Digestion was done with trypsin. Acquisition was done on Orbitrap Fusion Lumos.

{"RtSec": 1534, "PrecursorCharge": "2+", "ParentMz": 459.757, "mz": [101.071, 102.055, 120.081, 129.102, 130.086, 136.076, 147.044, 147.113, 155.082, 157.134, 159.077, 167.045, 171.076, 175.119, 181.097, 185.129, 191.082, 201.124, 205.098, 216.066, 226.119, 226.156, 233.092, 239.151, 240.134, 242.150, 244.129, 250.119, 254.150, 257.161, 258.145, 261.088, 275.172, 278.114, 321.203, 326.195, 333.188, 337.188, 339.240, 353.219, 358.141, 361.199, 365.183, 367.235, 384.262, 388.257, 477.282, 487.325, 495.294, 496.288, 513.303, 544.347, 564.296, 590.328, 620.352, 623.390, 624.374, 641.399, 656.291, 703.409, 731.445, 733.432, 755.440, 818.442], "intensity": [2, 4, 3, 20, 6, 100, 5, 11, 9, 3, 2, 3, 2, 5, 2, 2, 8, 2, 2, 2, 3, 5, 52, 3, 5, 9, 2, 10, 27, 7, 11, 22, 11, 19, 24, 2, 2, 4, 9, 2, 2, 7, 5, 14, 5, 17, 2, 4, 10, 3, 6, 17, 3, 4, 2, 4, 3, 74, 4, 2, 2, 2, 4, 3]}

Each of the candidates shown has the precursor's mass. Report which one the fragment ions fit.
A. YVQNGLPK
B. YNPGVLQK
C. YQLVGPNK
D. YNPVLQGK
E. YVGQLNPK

B, YNPGVLQK. The b and y ions that match come to 2 for A, 9 for B, 2 for C, 6 for D and 2 for E.

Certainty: confident, 99%
Interpreted peaks: 101.071 (Q immonium); 129.102 (y1-H2O); 130.086 (y1-NH3); 136.076 (Y immonium); 147.113 (y1); 155.082 (int(PG)); 242.150 (int(LQ)); 250.119 (a2); 254.150 (int(PGV)); 257.161 (y2-H2O); 258.145 (y2-NH3); 261.088 (b2-NH3); 275.172 (y2); 278.114 (b2); 321.203 (y6++); 358.141 (b3-NH3); 367.235 (int(PGVL)); 388.257 (y3); 487.325 (y4); 495.294 (int(PGVLQ)); 544.347 (y5); 624.374 (y6-NH3); 641.399 (y6); 755.440 (y7)